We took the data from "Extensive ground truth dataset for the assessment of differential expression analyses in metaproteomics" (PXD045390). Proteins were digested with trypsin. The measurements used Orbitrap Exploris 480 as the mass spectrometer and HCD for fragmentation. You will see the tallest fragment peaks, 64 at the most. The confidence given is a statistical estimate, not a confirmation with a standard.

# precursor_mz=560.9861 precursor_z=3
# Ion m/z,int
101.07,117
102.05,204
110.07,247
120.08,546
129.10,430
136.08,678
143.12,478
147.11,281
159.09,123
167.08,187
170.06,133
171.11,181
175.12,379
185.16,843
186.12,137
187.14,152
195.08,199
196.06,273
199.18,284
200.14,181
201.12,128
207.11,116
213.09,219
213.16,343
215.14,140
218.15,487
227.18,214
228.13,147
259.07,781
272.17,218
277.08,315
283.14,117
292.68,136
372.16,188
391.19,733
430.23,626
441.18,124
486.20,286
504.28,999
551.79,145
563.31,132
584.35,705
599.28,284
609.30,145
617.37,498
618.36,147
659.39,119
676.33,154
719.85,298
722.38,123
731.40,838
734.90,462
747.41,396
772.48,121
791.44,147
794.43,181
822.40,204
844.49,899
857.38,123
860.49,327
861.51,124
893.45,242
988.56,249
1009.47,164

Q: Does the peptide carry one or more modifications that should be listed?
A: The answer is no.

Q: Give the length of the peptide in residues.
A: 14 residues long.

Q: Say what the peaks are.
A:
| m/z | ion |
|---|---|
| 175.12 | y1+ +R |
| 584.35 | y5+ |
| 292.68 | y5++ |
| 747.41 | y6+ +Y |
| 860.49 | y7+ +I |
| 988.56 | y8+ +Q |
| 563.31 | y9++ +H |
| 734.90 | y12++ +TIE |
| 791.44 | y13++ +L |
| 213.16 | b2+ +VL |
| 185.16 | a2+ |
| 101.07 | immonium Q |
| 102.05 | immonium E |
| 110.07 | immonium H |
| 136.08 | immonium Y |

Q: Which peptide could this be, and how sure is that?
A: VLTIEHQIYPQALR
Reliability: 99%

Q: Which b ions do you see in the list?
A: b2.

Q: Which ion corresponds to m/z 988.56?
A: m/z: 988.56 | Ion: y8+ | Description: the last 8 residues (QIYPQALR), charge 1+